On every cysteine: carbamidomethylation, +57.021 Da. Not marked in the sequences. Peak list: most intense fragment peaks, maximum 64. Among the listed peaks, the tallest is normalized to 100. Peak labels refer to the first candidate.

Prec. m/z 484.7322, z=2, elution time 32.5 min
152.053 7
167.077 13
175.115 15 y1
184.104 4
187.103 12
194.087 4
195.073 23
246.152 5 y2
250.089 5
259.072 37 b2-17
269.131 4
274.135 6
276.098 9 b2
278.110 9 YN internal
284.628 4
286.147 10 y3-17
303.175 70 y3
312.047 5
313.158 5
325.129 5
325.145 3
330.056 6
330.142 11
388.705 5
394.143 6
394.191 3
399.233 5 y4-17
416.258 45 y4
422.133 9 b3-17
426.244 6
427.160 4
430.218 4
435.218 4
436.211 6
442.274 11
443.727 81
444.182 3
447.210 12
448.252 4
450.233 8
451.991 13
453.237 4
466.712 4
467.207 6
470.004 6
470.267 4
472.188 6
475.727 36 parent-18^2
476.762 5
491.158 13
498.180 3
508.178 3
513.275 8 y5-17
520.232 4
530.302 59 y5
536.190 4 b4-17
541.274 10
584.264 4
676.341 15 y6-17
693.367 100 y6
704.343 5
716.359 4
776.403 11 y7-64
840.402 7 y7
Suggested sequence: QM[+15.9949]YNIGAR (secure)
Molecular formula: C40H65N13O13S | Monoisotopic mass: 967.4546 Da | Share of listed intensity explained: 55% | Bonds covered: 7 of 7 | Source protein: Major capsid protein (gp32, A9J7B7) | Measured neutral mass: 967.450 Da | Order taken from the database: none

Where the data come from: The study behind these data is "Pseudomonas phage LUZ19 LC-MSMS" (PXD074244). The sample was prepared from Pseudomonas phage LUZ19. The digest was prepared with trypsin. Instrument of acquisition: impact II.